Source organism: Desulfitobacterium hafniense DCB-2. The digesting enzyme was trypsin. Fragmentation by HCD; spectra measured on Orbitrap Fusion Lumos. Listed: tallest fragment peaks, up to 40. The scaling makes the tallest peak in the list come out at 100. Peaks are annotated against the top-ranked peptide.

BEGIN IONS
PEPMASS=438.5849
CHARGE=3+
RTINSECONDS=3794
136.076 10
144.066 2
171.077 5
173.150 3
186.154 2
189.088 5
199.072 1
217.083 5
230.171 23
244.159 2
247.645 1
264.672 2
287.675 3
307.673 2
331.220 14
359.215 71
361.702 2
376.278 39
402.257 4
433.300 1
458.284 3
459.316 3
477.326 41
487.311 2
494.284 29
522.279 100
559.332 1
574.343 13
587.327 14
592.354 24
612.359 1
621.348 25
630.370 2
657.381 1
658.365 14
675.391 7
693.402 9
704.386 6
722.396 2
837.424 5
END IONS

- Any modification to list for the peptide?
  Yes (a TMT 6/10/11-plex tag on the N-terminus and a TMT 6/10/11-plex tag on K7).

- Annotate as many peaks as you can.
  imm. Y 136.076, internal TD-CO 189.088, internal TD-H2O 199.072, internal TD 217.083, intact tag 230.171, y3-H2O(2+) 287.675, a1 331.220, b1 359.215, y1 376.278, y2-H2O 459.316, y2 477.326, a2 494.284, b2 522.279, y3-H2O 574.343, y3 592.354, b3 621.348, y4-H2O 675.391, y4 693.402, b4-H2O 704.386, b4 722.396, b5 837.424

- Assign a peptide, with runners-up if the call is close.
  (tmt)-EYVTDTK(tmt) 99%